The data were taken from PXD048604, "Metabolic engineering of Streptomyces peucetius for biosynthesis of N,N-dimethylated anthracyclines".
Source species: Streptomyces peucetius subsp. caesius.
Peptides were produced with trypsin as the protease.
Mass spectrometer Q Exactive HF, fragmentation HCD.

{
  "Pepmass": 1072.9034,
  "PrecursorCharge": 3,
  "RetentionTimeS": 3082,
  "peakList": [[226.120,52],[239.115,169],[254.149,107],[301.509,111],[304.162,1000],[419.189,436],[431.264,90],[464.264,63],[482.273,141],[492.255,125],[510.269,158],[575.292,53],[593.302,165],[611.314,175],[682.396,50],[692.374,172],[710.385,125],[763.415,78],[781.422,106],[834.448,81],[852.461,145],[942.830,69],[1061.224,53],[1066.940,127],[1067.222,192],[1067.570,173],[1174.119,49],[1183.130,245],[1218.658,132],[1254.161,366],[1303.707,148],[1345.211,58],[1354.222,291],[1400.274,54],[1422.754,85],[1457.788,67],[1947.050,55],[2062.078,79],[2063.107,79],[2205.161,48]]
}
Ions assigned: 239.12 = internal TH, 254.15 = b3-H2O, 304.16 = y2, 419.19 = y3, 482.27 = a5, 492.26 = b5-H2O, 510.27 = b5, 593.30 = b6-H2O, 611.31 = b6, 692.37 = b7-H2O, 710.39 = b7, 763.42 = b8-H2O, 781.42 = b8, 834.45 = b9-H2O, 852.46 = b9, 1067.22 = p-NH3+++, 1174.12 = y21-H2O++, 1183.13 = y21++, 1218.66 = y22++, 1254.16 = y23++, 1303.71 = y24++, 1345.21 = y25-H2O++, 1354.22 = y25++, 1422.75 = y26++
Proposed sequence: GTLTHTVAAPIEIVKGEEGVLNVTRPN(deam)DER
Assignment confidence: likely
Could also be: GTLTHTVAAPIEIVKGEEGVLN(deam)VTRPNDER - unlikely
Too few site-determining ions to place the modification firmly.
Organism: Streptomyces peucetius
Neutral mass: 3215.688 Da